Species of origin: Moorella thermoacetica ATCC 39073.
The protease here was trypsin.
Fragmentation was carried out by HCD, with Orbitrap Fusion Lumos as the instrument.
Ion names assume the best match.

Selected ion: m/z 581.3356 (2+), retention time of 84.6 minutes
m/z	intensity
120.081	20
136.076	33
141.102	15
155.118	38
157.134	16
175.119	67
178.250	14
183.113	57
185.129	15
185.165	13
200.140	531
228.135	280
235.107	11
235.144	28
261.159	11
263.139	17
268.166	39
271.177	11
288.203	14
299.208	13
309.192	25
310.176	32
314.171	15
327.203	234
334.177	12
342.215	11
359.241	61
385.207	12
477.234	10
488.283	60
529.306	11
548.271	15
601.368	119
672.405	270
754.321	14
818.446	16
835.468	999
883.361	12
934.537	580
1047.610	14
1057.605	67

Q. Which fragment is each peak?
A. y1 +R 175.119, y2 +I 288.203, y3 +A 359.241, y4 +E 488.283, y5 +L 601.368, y6 +A 672.405, y7 +Y 835.468, y8 +V 934.537, b2 +NL 228.135, b3 +V 327.203, y2-NH3 271.177, y3-NH3 342.215, y7-NH3 818.446, b3-H2O 309.192, b3-NH3 310.176, a2 200.140, a3 299.208, int AL-CO 157.134, int AL 185.129, int YA 235.107, int VY-CO 235.144, int VY 263.139, int ALE 314.171, int VYA 334.177, int ALEA 385.207, int YALE 477.234, Imm-Y 136.076

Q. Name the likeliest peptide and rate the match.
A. NLVYALEAIR
Match confidence: confident, 99%